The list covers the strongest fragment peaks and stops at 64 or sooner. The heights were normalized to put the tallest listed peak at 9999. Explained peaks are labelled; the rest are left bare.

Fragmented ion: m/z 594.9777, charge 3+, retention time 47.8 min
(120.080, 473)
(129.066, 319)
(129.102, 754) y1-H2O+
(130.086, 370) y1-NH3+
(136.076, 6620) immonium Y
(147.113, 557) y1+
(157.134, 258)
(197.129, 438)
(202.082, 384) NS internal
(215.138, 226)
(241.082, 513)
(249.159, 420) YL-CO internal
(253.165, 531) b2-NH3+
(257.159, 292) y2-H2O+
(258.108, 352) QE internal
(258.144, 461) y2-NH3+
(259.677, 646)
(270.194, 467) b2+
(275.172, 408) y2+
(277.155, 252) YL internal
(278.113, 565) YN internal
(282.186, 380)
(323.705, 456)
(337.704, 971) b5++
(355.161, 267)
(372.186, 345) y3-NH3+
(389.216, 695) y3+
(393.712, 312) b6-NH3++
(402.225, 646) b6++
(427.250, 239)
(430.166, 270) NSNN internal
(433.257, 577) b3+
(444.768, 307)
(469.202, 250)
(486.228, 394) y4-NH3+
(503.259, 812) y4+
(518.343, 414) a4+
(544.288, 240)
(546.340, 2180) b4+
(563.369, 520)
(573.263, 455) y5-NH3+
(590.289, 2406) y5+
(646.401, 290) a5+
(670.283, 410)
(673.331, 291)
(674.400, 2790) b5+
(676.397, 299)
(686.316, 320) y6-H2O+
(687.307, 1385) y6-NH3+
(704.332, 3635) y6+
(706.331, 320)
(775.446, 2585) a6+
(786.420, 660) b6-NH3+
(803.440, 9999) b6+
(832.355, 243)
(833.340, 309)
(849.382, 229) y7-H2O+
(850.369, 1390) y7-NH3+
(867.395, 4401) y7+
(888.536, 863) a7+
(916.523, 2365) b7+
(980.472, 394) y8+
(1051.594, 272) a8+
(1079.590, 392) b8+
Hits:
1. IRYLQEIYNSNNQK	0.99
Mods: none; Monoisotopic mass: 1781.9060 Da; Precursor mass error: +2.9 ppm; Intensity explained: 88%; Bonds covered: 12 of 13; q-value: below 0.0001; Measured neutral mass: 1781.911 Da; Cleavage: one end was not made by the enzyme; Order taken from the database: I1-R2

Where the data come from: Taxon: Homo sapiens. Recorded for this sample: material: L-PRF conditioned medium; extract: conditioned medium, 3 kDa ultrafiltration. Enzyme: trypsin. Tandem mass spectra were obtained on LTQ Orbitrap Elite by means of HCD fragmentation.